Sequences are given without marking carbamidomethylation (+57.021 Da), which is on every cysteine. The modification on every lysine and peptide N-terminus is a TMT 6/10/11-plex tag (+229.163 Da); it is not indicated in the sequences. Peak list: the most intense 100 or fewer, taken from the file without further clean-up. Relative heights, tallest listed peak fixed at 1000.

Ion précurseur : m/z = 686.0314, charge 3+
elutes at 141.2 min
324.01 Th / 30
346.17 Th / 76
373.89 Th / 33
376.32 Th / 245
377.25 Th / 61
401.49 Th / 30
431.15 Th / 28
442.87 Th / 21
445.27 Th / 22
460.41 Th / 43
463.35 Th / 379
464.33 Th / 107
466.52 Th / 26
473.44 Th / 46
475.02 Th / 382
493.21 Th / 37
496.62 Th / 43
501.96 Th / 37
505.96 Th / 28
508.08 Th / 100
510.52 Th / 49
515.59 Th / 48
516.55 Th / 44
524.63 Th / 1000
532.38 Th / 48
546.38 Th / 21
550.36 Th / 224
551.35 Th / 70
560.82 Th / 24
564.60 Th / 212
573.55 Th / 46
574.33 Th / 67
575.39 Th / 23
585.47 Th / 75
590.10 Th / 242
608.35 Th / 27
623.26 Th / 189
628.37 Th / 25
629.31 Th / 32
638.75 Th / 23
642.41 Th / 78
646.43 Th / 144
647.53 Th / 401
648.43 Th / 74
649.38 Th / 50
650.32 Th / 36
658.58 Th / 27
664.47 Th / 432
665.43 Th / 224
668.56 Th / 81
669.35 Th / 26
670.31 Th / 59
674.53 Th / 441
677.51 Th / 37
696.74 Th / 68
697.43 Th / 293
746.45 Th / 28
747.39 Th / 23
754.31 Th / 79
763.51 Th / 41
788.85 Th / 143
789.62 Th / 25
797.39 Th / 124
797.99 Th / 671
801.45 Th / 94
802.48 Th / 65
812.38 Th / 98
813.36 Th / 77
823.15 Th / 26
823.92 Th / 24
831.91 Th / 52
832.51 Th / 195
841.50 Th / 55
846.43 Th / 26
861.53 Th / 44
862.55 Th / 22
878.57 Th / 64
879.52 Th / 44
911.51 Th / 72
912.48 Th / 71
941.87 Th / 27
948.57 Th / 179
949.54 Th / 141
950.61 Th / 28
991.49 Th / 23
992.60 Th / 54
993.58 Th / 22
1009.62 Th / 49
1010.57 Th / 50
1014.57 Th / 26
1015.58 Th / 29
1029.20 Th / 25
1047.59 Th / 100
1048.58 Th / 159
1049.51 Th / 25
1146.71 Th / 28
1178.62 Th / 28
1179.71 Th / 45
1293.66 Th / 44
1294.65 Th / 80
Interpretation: SQELNFVMDVNSSK - 0.99
Mods: only the fixed ones
Molecular formula: C83[13C]8H148N20[15N]2O29S
Calculated monoisotopic mass: 2055.0712 Da
Precursor mass error: +0.6 ppm
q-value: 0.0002
From protein: Ankyrin repeat and KH domain-containing protein 1 (ANKHD1, Q8IWZ3)
Location: 1611-1624
Measured neutral mass: 2055.072 Da
Fragment matches: y1 376.32 | y1 iso1 377.25 | b2 445.27 | y2 463.35 | y2 iso1 464.33 | b6^2 475.02 | b7^2 524.63 | y3-18 532.38 | y3 550.36 | y3 iso1 551.35 | b3 574.33 | b3 iso1 575.39 | b8^2 590.10 | y9^2 628.37 | y4-18 646.43 | b9^2 647.53 | y4 664.47 | y4 iso1 665.43 | y5-17 746.45 | y5 763.51 | b12^2 797.39 | b5 801.45 | y6 878.57 | y6 iso1 879.52 | b6 948.57 | y7 1009.62 | b7 1047.59 | b8 1178.62 | b9 1293.66

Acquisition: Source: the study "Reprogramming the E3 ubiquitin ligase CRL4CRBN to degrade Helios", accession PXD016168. Sample source (organism): Homo sapiens. Conditions of this sample: run type: fraction series; strain: Jurkat; material: cells; health: T-cell acute lymphoblastic leukemia cell line; time: 4 hours; tmt channels: vehicle (DMSO) x3, ALV1 1 µM, ALV2 1 µM; fraction: 24. Proteins were digested with trypsin. Mass spectrometer Orbitrap Fusion Lumos, fragmentation CID. Fragment m/z values are accurate only to about 0.5.